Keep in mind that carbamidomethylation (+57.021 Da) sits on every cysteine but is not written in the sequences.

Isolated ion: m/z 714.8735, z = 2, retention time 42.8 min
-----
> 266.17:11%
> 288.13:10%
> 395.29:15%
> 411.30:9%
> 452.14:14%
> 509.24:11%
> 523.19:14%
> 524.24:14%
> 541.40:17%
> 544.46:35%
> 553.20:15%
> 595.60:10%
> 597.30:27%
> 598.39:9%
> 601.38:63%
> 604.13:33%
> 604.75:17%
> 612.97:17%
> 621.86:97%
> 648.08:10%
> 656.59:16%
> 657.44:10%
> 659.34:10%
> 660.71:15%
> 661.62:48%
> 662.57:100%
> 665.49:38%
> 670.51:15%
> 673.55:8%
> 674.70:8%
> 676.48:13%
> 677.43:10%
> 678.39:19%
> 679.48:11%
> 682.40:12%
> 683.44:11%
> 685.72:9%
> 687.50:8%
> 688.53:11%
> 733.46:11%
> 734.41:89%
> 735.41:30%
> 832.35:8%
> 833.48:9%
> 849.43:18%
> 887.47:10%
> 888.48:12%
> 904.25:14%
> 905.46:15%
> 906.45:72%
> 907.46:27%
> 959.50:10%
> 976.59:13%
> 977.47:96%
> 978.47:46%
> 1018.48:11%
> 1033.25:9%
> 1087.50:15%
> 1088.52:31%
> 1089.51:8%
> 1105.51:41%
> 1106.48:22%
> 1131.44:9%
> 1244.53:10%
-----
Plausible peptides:
- VSHQAGDHWLIR[+10.0083], 99%
Formula: C57[13C]6H95N17[15N]4O17
Monoisotopic mass: 1427.7297 Da
Matched intensity: 52%
Bonds covered: 11 of 11
Precursor neutral mass: 1427.732 Da
Stretches of unproven order: none
Fragment ions: 411.30 (y3+), 597.30 (y4+), 734.41 (y5+), 849.43 (y6+), 906.45 (y7+), 977.47 (y8+), 1105.51 (y9+), 621.86 (y10++), 665.49 (y11++), 452.14 (b4+), 523.19 (b5+), 832.35 (b8+), 1018.48 (b9+), 1131.44 (b10+), 1244.53 (b11+), 888.48 (y7-H2O+), 959.50 (y8-H2O+), 1087.50 (y9-H2O+), 1088.52 (y9-NH3+), 598.39 (y4+ isotope), 735.41 (y5+ isotope), 907.46 (y7+ isotope), 978.47 (y8+ isotope), 1089.51 (y9-NH3+ isotope), 1106.48 (y9+ isotope)

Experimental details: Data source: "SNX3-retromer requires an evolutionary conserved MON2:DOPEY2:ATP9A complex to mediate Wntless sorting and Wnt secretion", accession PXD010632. Organism: Homo sapiens. Sample conditions: strain: RPE-1; material: cell lysate; extract: GFP nanotrap immunoprecipitation; silac channels: GFP (light), GFP-SNX3 (medium), GFP-SNX12 (heavy). Digestion was done with trypsin. Which instrument and fragmentation? LTQ Orbitrap Velos and CID. Expect fragment mass errors of up to 0.5 m/z.